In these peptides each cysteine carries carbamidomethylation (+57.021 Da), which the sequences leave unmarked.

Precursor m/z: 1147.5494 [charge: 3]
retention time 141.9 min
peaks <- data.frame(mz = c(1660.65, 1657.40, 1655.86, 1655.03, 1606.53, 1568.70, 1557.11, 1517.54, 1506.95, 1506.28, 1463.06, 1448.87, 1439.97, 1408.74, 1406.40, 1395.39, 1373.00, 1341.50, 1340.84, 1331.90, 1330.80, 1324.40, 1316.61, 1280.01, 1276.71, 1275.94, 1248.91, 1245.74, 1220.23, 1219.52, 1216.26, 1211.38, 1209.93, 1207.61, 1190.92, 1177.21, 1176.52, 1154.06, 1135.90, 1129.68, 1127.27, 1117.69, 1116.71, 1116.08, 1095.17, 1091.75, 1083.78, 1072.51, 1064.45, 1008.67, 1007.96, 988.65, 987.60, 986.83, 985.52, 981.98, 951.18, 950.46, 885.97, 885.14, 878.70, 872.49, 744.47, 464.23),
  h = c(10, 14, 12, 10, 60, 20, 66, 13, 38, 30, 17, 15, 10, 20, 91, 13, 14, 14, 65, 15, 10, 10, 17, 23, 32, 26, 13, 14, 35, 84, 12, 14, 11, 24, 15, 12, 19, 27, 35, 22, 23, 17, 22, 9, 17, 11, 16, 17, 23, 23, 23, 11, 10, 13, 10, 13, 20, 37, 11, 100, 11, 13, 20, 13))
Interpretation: QTVTSLMEIMYEDMPQNLAEQYEIYK(+8)EK(+8)
Conf.: high
Runners-up: none
PTMs: a heavy SILAC label on K26 and a heavy SILAC label on K28
Formula: C138[13C]12H234N30[15N]4O51S3
Error: +1.6 ppm
Share of listed intensity explained: 51%
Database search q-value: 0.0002
Measured neutral mass: 3439.626 Da
Fragment assignments: 872.49 = b8-H2O, 885.14 = y14^2+, 950.46 = y15^2+, 985.52 = b9-H2O, 988.65 = y7, 1007.96 = y16^2+, 1072.51 = y17^2+, 1116.71 = y8, 1117.69 = y8 iso1, 1154.06 = y18^2+ or b20-H2O^2+, 1219.52 = y19^2+, 1245.74 = y9, 1316.61 = y10, 1340.84 = y21^2+, 1373.00 = b23^2+, 1406.40 = y22^2+, 1408.74 = b12-H2O, 1463.06 = y23^2+, 1506.28 = y24^2+, 1557.11 = y25^2+, 1606.53 = y26^2+

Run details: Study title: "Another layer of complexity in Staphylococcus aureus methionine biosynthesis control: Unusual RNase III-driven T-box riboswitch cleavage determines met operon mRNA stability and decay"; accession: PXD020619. The sample was prepared from Staphylococcus aureus subsp. aureus str. Newman. The protease here was trypsin. The peptide ions were fragmented by CID. Fragment masses are of low resolution, good to about 0.5 m/z.